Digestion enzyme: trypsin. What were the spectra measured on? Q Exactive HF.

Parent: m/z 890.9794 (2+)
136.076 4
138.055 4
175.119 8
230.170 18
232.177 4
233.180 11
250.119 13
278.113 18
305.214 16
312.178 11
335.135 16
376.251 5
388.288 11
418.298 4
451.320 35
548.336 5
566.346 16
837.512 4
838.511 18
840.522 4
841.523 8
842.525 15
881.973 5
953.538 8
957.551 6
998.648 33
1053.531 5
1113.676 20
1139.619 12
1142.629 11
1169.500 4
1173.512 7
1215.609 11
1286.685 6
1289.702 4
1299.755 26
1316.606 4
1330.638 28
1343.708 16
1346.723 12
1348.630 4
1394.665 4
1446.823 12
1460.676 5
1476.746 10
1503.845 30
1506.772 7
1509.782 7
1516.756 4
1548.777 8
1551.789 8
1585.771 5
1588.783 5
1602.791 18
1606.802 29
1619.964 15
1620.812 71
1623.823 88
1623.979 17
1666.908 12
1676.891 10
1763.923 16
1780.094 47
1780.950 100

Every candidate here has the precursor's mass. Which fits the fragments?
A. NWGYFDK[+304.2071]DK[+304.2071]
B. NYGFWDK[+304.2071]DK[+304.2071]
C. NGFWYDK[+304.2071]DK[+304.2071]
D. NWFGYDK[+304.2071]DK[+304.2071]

Answer: B
Match counts for b and y ions: 7 for A, 12 for B, 7 for C and 7 for D.

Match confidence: 99%
Annotation: {"y1": 451.320, "y2": 566.346, "y3": 998.648, "y4": 1113.676, "y5": 1299.755, "y6": 1446.823, "y7": 1503.845, "y8": 1666.908, "b2": 278.113, "b3": 335.135, "b7": 1215.609, "b8": 1330.638, "y2-18": 548.336, "a2": 250.119, "parent-18^2+": 881.973, "parent": 1780.950, "immonium Y": 136.076, "whole tag": 305.214}